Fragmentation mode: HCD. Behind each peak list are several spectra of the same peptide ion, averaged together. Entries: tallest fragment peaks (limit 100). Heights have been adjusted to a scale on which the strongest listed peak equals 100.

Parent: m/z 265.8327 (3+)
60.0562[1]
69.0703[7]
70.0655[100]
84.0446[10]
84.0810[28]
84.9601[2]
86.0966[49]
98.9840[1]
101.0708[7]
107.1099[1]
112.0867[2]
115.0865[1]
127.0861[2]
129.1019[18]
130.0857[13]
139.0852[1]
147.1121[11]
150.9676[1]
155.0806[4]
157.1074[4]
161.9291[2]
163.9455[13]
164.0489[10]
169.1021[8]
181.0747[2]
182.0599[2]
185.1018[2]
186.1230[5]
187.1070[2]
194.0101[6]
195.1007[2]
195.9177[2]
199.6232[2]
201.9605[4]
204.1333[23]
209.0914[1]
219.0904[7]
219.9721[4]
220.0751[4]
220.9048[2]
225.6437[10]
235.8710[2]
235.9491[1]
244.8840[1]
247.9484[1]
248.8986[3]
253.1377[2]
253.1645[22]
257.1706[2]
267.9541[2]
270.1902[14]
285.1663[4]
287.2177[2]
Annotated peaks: {"70.07": "Imm-P", "84.04": "Imm-Q-NH3", "84.08": "Imm-K-NH3", "86.10": "Imm-L/I", "101.07": "Imm-Q", "112.09": "Imm-R-NH3", "127.09": "b2-NH3^2", "129.10": "y1-H2O", "130.09": "y1-NH3", "147.11": "y1", "155.08": "internal-PG", "186.12": "y2-H2O", "187.11": "y2-NH3", "199.62": "b3^2", "204.13": "y2", "253.16": "b2-NH3", "257.17": "internal-RQ-CO", "270.19": "b2", "285.17": "internal-RQ"}
Match: IRQPPGK
Probability: 0.98
Modified residues: none
Formula: C35H62N12O9
Explained intensity: 74%
Backbone bonds with an ion: 4 of 6
Order not fixed by the main ion series: I1-R2